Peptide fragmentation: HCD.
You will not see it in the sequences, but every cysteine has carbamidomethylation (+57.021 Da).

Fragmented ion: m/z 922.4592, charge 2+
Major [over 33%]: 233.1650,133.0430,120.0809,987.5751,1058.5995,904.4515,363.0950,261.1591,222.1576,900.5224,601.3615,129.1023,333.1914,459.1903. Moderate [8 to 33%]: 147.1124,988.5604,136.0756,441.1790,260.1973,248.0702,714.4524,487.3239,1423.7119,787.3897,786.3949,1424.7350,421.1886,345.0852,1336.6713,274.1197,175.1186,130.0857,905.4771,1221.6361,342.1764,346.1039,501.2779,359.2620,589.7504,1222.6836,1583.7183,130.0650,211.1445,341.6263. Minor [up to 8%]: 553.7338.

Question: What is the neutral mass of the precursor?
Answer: Mass (neutral) 1842.904 Da, computed as (m/z − 1.00728) × 2.

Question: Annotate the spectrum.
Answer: 147.1124 y1, 260.1973 y2, 359.2620 y3, 487.3239 y5, 601.3615 y6, 714.4524 y7, 900.5224 y8, 987.5751 y9, 1058.5995 y10, 1336.6713 y12, 1423.7119 y13, 261.1591 b2, 421.1886 b3, 129.1023 y1-H2O, 130.0857 y1-NH3, 233.1650 a2, 248.0702 internal CS, 274.1197 internal LC, 342.1764 internal NGAV, 345.0852 internal CSD-H2O, 363.0950 internal CSD, 120.0809 imm(F), 133.0430 imm(C(cam)), 136.0756 imm(Y)

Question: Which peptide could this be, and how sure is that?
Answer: {"FLCSDYASWINGAVIK": "99%"}